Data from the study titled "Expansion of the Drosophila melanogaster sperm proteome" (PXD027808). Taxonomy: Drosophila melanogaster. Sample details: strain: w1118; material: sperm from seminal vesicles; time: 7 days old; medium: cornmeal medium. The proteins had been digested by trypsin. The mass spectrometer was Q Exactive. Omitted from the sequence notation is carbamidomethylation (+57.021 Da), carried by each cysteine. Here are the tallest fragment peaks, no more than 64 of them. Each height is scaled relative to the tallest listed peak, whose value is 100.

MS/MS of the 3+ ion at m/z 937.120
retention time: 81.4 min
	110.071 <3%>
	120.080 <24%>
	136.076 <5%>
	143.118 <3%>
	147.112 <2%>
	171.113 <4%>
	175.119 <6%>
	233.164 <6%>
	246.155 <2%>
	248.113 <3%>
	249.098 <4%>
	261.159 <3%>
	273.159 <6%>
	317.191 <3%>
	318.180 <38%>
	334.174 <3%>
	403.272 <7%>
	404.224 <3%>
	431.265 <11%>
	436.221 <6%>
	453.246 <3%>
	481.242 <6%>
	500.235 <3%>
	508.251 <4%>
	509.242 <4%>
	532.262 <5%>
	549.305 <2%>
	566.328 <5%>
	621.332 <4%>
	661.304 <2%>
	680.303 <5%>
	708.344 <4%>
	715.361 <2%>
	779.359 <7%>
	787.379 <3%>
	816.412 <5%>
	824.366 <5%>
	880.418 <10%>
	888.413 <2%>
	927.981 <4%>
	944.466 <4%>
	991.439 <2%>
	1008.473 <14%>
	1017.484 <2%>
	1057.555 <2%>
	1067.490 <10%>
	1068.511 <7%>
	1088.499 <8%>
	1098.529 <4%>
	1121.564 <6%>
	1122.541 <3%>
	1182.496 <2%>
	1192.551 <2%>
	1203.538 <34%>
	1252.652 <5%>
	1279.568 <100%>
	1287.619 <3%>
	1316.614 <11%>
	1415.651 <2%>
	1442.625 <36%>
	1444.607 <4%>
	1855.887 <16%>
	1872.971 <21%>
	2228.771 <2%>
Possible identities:
#1 RIQQCTTEADIVDSALQTVM[Oxidation]ESAAR 99%
PTMs: oxidation on M20
Cleavages seen: 15 of 24
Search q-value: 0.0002
Protein: Glutamate dehydrogenase (bb8, Q9VCN3)
Location: 472-496
Species: Drosophila melanogaster
Observed mass: 2808.338 Da
Labelled peaks: 175.119 y1 | 246.155 y2 | 317.191 y3 | 404.224 y4 | 680.303 y6 | 779.359 y7 | 880.418 y8 | 1008.473 y9 | 1121.564 y10 | 787.379 b6 | 1017.484 b8 | 509.242 b8²⁺ | 1088.499 b9 | 1203.538 b10 | 1316.614 b11 | 708.344 b12²⁺ | 816.412 y8-CH4SO | 991.439 y9-NH3 | 1057.555 y10-CH4SO | 888.413 y17-NH3²⁺ | 500.235 b8-H2O²⁺
Likely co-fragmented peptide: GIFIYPDGSVYEGNWR (2+, m/z 936.95): 171.113 b2 | 318.180 b3 | 431.265 b4 | 532.262 y4 | 661.304 y5 | 824.366 y6 | 1067.490 y9 | 1279.568 y11 | 1442.625 y12